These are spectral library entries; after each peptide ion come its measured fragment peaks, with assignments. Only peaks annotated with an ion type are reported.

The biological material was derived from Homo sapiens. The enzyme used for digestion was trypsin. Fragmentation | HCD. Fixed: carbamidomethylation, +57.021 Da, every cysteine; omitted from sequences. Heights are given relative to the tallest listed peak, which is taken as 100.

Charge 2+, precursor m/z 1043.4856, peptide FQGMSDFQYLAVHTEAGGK
m/z 147.113 y 9 ann y1
m/z 204.133 y 5 ann y2
m/z 248.138 y 6 ann a2
m/z 259.108 y 19 ann b2-NH3
m/z 261.156 y 21 ann y3
m/z 276.134 y 65 ann b2
m/z 316.125 y 5 ann b3-NH3
m/z 332.191 y 32 ann y4
m/z 333.156 y 75 ann b3
m/z 439.192 y 5 ann internal HTEA
m/z 461.234 y 21 ann y5
m/z 562.283 y 53 ann y6
m/z 649.227 y 7 ann b6-NH3
m/z 666.251 y 8 ann b6
m/z 681.333 y 18 ann y7-H2O
m/z 699.340 y 100 ann y7
m/z 768.374 y 19 ann y14^2+
m/z 780.400 y 6 ann y8-H2O
m/z 798.412 y 58 ann y8
m/z 869.448 y 76 ann y9
m/z 905.925 y 30 ann y17^2+
m/z 941.385 y 8 ann b8
m/z 961.443 y 6 ann b18-H2O^2+
m/z 982.533 y 51 ann y10
m/z 1034.481 y 28 ann prec-H2O^2+
m/z 1145.597 y 67 ann y11
m/z 1256.633 y 21 ann y12-NH3
m/z 1273.651 y 34 ann y12
m/z 1420.717 y 26 ann y13
m/z 1535.741 y 7 ann y14
m/z 1536.747 y 11 ann y14 M+1
m/z 1622.794 y 33 ann y15
m/z 1754.791 y 10 ann b15
m/z 1810.833 y 44 ann y17
Assignment confidence: 99%

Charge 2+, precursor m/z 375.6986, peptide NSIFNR
m/z 120.081 y 9 ann imm F
m/z 158.092 y 2 ann y1-NH3
m/z 173.128 y 9 ann internal SI-CO
m/z 174.087 y 17 ann a2
m/z 175.119 y 16 ann y1
m/z 183.112 y 5 ann internal SI-H2O
m/z 184.071 y 6 ann b2-H2O
m/z 185.055 y 2 ann b2-NH3
m/z 201.123 y 2 ann internal SI
m/z 202.082 y 12 ann b2
m/z 262.118 y 3 ann internal FN
m/z 272.135 y 8 ann y2-NH3
m/z 289.161 y 17 ann y2
m/z 297.155 y 5 ann b3-H2O
m/z 315.165 y 4 ann b3
m/z 366.692 y 1 ann prec-H2O^2+
m/z 419.203 y 7 ann y3-NH3
m/z 436.229 y 100 ann y3
m/z 532.288 y 3 ann y4-NH3
m/z 549.313 y 41 ann y4
m/z 618.340 y 2 ann y5-H2O
m/z 636.345 y 18 ann y5
Assignment confidence: 98%

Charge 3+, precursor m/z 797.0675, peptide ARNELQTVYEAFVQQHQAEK
m/z 201.123 y 76 ann internal TV
m/z 230.114 y 25 ann internal QT
m/z 242.149 y 41 ann internal LQ
m/z 293.112 y 34 ann internal YE
m/z 347.192 y 13 ann y3
m/z 357.177 y 26 ann internal NEL
m/z 364.149 y 13 ann internal YEA
m/z 398.207 y 29 ann b7-H2O^2+
m/z 407.217 y 14 ann b7^2+
m/z 457.246 y 27 ann y4-H2O
m/z 471.231 y 24 ann b4
m/z 475.251 y 27 ann y4
m/z 557.789 y 12 ann y9^2+
m/z 584.312 y 26 ann b5
m/z 593.308 y 23 ann y10^2+
m/z 593.802 y 36 ann b10-H2O^2+
m/z 602.801 y 14 ann b10^2+
m/z 612.308 y 43 ann y5
m/z 712.367 y 27 ann b6
m/z 723.353 y 13 ann y6-NH3
m/z 740.366 y 28 ann y6
m/z 791.382 y 14 ann prec-NH3^3+
m/z 795.412 y 33 ann b7-H2O
m/z 813.424 y 45 ann b7
m/z 851.400 y 34 ann y7-NH3
m/z 868.427 y 63 ann y7
m/z 912.488 y 100 ann b8
m/z 967.499 y 65 ann y8
m/z 1114.558 y 45 ann y9
m/z 1185.605 y 49 ann y10
m/z 1204.599 y 28 ann b10
m/z 1275.628 y 49 ann b11
m/z 1314.635 y 23 ann y11
m/z 1477.697 y 40 ann y12
Assignment confidence: 99%

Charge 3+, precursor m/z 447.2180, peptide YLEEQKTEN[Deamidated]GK
m/z 101.071 y 4 ann imm Q
m/z 102.055 y 6 ann imm E
m/z 129.102 y 27 ann y1-H2O
m/z 130.086 y 7 ann y1-NH3
m/z 136.076 y 100 ann imm Y
m/z 147.113 y 7 ann y1
m/z 186.123 y 3 ann y2-H2O
m/z 204.134 y 24 ann y2
m/z 213.085 y 2 ann internal TE-H2O
m/z 215.139 y 7 ann internal LE-CO
m/z 231.097 y 5 ann internal TE
m/z 243.133 y 5 ann internal LE
m/z 249.160 y 32 ann a2
m/z 258.108 y 1 ann internal EQ
m/z 277.153 y 5 ann b2
m/z 319.160 y 6 ann y3
m/z 394.198 y 3 ann y7-H2O^2+
m/z 394.695 y 3 ann y7-NH3^2+
m/z 458.721 y 6 ann y8-H2O^2+
m/z 467.726 y 3 ann y8^2+
m/z 474.221 y 2 ann internal KTEN[Deamidated]
m/z 523.243 y 22 ann y9-H2O^2+
m/z 531.235 y 2 ann y5-H2O
m/z 532.247 y 10 ann y9^2+
m/z 549.251 y 9 ann y5
m/z 588.791 y 13 ann y10^2+
m/z 677.344 y 5 ann y6
m/z 788.374 y 3 ann y7-NH3
m/z 805.398 y 3 ann y7
m/z 934.451 y 4 ann y8
Assignment confidence: 99%